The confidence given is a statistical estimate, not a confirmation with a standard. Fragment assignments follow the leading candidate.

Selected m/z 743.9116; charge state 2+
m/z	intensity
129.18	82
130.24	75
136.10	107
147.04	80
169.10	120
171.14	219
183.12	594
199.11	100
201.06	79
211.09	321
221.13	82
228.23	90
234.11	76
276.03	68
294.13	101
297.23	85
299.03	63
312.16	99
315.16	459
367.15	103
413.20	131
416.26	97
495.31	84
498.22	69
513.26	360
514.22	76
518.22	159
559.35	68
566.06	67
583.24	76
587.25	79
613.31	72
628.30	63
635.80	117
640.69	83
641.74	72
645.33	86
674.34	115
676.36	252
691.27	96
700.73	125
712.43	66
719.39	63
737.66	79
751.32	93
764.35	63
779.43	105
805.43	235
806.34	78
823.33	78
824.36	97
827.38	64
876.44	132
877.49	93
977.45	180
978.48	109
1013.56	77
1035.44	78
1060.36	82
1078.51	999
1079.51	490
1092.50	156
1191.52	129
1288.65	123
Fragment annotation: y1 +K = 147.04, y3 +PA = 315.16, y4 +T = 416.26, y5 +P = 513.26, y6 +Y = 676.36, y7 +E = 805.43, y8 +A = 876.44, y9 +T = 977.45, y10 +T = 1078.51, y11 +I = 1191.52, y12 +P = 1288.65, y12²⁺ = 645.33, b2 +VV = 199.11, y2-NH3 = 201.06, y3-H2O = 297.23, y5-H2O = 495.31, y11-H2O²⁺ = 587.25, a2 = 171.14, a6 = 583.24, Y immonium = 136.10, y5 M+1 = 514.22, y7 M+1 = 806.34, y8 M+1 = 877.49, y9 M+1 = 978.48, y10 M+1 = 1079.51
Leading candidate: VVPITTAEYPTPAK
Estimated probability: 0.99
PTMs: none
Chemical formula: C69H111N15O21
Calculated monoisotopic mass: 1485.8079 Da
Precursor mass error: +0.5 ppm
Bonds covered: 11 of 13
Source protein: dTDP-4-dehydrorhamnose reductase (Tery_1344, Q116B5)
Protein positions: 241-254
Taxon: Trichodesmium erythraeum

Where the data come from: The sample comes from Trichodesmium erythraeum IMS101. The sample: strain: IMS101. The proteins underwent trypsin digestion. The instrument used was Orbitrap Fusion. Fragment masses are of low resolution, good to about 0.5 m/z.